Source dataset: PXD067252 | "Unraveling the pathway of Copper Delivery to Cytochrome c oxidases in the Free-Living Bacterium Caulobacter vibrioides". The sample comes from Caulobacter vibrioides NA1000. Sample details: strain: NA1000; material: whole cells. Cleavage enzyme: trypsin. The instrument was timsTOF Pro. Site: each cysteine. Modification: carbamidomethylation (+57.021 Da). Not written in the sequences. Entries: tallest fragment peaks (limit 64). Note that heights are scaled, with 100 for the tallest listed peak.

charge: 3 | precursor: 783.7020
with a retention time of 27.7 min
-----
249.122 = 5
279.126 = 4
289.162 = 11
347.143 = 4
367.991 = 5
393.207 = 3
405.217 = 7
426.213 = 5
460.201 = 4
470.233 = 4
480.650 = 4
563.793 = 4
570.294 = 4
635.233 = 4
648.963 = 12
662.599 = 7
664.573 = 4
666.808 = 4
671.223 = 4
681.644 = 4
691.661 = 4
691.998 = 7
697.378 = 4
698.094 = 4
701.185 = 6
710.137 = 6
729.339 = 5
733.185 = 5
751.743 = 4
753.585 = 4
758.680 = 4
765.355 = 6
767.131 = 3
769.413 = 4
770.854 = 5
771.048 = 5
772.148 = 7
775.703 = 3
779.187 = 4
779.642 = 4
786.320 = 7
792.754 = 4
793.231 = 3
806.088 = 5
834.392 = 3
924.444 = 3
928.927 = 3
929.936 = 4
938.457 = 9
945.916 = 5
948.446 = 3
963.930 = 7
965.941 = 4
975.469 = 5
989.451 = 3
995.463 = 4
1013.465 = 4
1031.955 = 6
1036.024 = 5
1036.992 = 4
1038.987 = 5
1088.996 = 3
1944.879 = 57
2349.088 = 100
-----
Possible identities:
  FEKPASYTGEDSVEFHVHGGR (90%)
Mods: none
Elemental formula: C104H149N29O34
Monoisotopic mass: 2348.0822 Da
Precursor mass error: +0.8 ppm
Explained intensity: 50%
Order not shown by the fragments: F1-E2, P4-T8, G9-V13, E14-H18, G19-R21
Annotated peaks: 2349.088 (precursor) | 1944.879 (y18) | 648.963 (y18^3+) | 289.162 (y3) | 938.457 (y8) | 963.930 (y18-18^2+) | 405.217 (b3) | 691.998 (y19^3+ iso1) | 249.122 (a2) | 691.661 (y19^3+) | 1036.992 (y19^2+) | 924.444 (b8)